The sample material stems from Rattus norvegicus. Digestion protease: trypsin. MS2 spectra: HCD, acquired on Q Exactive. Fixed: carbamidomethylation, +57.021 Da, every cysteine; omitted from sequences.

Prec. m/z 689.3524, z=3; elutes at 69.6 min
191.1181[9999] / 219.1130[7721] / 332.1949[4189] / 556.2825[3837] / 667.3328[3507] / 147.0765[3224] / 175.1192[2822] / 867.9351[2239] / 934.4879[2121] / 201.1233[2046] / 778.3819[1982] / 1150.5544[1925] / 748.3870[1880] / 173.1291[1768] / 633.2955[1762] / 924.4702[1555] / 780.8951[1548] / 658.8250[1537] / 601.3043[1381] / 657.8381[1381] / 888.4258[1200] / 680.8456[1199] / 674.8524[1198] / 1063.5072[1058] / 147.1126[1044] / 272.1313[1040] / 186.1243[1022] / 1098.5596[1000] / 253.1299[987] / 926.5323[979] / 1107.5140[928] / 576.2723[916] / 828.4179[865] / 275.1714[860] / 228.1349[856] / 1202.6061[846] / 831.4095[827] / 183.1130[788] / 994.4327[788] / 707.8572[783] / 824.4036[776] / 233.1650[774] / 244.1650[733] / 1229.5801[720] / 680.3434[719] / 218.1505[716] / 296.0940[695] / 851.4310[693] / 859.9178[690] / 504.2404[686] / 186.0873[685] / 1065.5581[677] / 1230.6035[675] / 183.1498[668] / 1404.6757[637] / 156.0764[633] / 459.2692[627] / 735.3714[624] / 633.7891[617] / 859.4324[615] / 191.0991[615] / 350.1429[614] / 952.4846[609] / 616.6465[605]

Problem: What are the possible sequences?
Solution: AFLSSPDHLNRPINGN(deam)GKQ (highly likely)

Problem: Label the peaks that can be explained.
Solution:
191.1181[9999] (a2) / 219.1130[7721] (b2) / 332.1949[4189] (b3) / 556.2825[3837] (none) / 667.3328[3507] (none) / 147.0765[3224] (y1) / 175.1192[2822] (none) / 867.9351[2239] (b16 2+) / 934.4879[2121] (none) / 201.1233[2046] (none) / 778.3819[1982] (none) / 1150.5544[1925] (none) / 748.3870[1880] (none) / 173.1291[1768] (none) / 633.2955[1762] (none) / 924.4702[1555] (y17 2+) / 780.8951[1548] (y14 2+) / 658.8250[1537] (none) / 601.3043[1381] (none) / 657.8381[1381] (none) / 888.4258[1200] (none) / 680.8456[1199] (none) / 674.8524[1198] (y12 2+) / 1063.5072[1058] (none) / 147.1126[1044] (none) / 272.1313[1040] (none) / 186.1243[1022] (none) / 1098.5596[1000] (y10) / 253.1299[987] (none) / 926.5323[979] (none) / 1107.5140[928] (none) / 576.2723[916] (none) / 828.4179[865] (y8) / 275.1714[860] (y2) / 228.1349[856] (none) / 1202.6061[846] (none) / 831.4095[827] (none) / 183.1130[788] (none) / 994.4327[788] (none) / 707.8572[783] (none) / 824.4036[776] (y15 2+) / 233.1650[774] (none) / 244.1650[733] (none) / 1229.5801[720] (none) / 680.3434[719] (none) / 218.1505[716] (none) / 296.0940[695] (none) / 851.4310[693] (none) / 859.9178[690] (none) / 504.2404[686] (y5) / 186.0873[685] (none) / 1065.5581[677] (none) / 1230.6035[675] (none) / 183.1498[668] (none) / 1404.6757[637] (none) / 156.0764[633] (none) / 459.2692[627] (none) / 735.3714[624] (none) / 633.7891[617] (none) / 859.4324[615] (b16-NH3 2+) / 191.0991[615] (none) / 350.1429[614] (internal PDH) / 952.4846[609] (none) / 616.6465[605] (y17 3+)